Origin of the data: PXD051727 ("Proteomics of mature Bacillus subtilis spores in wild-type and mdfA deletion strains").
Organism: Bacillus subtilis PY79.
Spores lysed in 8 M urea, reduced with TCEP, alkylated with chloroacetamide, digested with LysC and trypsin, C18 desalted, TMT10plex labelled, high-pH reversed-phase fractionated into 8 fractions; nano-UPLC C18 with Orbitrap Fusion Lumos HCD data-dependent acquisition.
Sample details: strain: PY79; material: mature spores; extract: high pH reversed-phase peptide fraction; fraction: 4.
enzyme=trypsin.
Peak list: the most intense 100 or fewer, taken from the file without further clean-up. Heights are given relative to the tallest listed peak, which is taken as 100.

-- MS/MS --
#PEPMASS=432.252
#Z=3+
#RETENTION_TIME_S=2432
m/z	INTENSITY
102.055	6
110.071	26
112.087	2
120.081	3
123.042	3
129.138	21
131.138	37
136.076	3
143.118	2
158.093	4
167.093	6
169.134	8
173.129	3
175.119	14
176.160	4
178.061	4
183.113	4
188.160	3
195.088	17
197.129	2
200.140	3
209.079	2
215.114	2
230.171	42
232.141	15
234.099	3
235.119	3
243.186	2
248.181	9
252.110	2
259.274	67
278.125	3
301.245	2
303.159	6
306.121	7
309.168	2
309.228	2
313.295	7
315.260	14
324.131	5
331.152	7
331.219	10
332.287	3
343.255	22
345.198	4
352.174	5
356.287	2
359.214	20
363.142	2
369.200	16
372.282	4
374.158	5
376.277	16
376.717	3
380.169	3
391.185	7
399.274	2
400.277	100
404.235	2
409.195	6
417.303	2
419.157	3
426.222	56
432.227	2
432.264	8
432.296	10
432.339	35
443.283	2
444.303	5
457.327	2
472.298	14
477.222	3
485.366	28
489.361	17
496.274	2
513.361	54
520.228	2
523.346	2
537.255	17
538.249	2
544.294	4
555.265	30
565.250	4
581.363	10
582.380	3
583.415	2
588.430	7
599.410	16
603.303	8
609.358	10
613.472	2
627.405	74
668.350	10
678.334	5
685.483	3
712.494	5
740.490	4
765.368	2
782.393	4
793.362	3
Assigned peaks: 102.06 [immonium E]; 110.07 [immonium H]; 112.09 [immonium R-NH3]; 129.14 [reporter]; 131.14 [reporter]; 158.09 [y1-NH3]; 167.09 [GH-CO internal]; 175.12 [y1]; 195.09 [GH internal]; 215.11 [y2-NH3]; 230.17 [intact tag]; 232.14 [y2]; 252.11 [GHG internal]; 306.12 [EGH-H2O internal]; 315.26 [a1]; 324.13 [EGH internal]; 343.26 [b1]; 352.17 [y3-NH3]; 369.20 [y3]; 372.28 [a2]; 400.28 [b2]; 409.20 [y4-NH3]; 426.22 [y4]; 485.37 [a3]; 513.36 [b3]; 537.26 [y5-H2O]; 555.27 [y5]; 599.41 [a4]; 627.41 [b4]; 668.35 [y6]; 712.49 [a5]; 740.49 [b5]; 765.37 [y7-NH3]; 782.39 [y7]
Peptide call: (tmt)-IGINLEGHGR, 0.99
Modifications: a TMT 6/10/11-plex tag on the N-terminus
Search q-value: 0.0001
Protein's organism: Bacillus subtilis
Neutral mass: 1293.734 Da
Residues whose order the peaks leave open: none